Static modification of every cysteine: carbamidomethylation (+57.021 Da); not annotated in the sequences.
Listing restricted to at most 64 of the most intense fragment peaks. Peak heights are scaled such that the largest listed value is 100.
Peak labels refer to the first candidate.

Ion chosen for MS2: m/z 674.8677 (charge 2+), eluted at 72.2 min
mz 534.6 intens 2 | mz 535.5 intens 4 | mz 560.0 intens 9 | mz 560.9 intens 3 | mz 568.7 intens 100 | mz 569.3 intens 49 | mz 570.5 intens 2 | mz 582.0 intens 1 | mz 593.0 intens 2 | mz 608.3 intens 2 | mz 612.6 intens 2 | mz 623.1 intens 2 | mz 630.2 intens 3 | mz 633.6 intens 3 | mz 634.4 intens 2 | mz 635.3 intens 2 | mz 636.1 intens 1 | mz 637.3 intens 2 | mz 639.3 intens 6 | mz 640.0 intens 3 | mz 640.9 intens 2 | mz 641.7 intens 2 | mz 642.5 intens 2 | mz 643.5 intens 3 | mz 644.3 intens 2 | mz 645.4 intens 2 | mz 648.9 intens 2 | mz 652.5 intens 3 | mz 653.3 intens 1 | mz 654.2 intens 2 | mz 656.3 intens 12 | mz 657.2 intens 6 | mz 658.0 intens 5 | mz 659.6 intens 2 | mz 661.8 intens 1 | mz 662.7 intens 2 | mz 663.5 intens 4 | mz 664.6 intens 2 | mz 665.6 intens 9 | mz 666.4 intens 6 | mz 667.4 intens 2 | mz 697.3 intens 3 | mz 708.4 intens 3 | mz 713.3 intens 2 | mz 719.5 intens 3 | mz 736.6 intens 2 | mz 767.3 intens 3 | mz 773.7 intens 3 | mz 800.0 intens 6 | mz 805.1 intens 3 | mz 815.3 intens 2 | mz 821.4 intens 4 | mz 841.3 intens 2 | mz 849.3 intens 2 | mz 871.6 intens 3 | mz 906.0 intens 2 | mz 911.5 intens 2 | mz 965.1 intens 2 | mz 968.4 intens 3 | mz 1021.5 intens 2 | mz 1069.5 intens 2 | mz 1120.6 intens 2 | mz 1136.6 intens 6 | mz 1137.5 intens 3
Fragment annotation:
  560.0 y_10-H2O++
  568.7 y_10++
  652.5 b_7
  653.3 b_7 13C
  665.6 precursor-H2O++
  697.3 y_5
  767.3 b_8
  968.4 y_8
  1136.6 y_10
  1137.5 y_10 13C
Candidate: LVPAGTLDLFM[Oxidation]R - high
Mods: oxidation on M11; Elemental formula: C61H101N15O17S; Calculated monoisotopic mass: 1347.7221 Da; Bonds covered: 4 of 11; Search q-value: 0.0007; Neutral mass: 1347.721 Da; Stretches of unproven order: L1-V2, P3-A4, G5-L7, L9-R12

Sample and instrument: The digestion used trypsin. Fragmented by CID. Fragment masses are of low resolution, good to about 0.5 m/z.